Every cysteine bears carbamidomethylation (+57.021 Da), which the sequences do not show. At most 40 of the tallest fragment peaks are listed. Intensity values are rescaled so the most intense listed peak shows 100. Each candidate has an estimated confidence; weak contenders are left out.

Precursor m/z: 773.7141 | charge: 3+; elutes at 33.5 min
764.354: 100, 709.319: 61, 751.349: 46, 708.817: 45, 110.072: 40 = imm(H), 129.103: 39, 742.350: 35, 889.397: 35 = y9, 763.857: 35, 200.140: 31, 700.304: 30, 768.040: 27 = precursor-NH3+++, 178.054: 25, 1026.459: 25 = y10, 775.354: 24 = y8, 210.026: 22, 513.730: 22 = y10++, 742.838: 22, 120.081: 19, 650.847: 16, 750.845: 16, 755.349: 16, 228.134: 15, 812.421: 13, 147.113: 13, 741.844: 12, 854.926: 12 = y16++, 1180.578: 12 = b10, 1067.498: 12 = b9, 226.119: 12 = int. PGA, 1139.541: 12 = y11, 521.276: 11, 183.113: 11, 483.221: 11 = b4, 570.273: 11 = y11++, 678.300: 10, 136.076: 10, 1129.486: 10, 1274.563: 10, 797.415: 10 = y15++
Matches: {"[-17.0265]-QNKEQDLEVILHNGACSPGAR": "90%"}
Modified residues: cyclisation to pyroglutamate on the N-terminus
Formula: C96H155N31O34S
Mass error: +5.7 ppm
Bond coverage: 8 of 20
Protein: von Willebrand factor (VWF, P04275)
Measured neutral mass: 2318.120 Da

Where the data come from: Source species: Homo sapiens. Recorded for this sample: strain: HUVEC; material: endothelial cell lysate immunoprecipitate; treatment: untreated; time: 0 min; extract: control IP (mouse IgG); method: nanoLC-MS/MS Q Exactive, label-free DDA. Peptide fragmentation: HCD.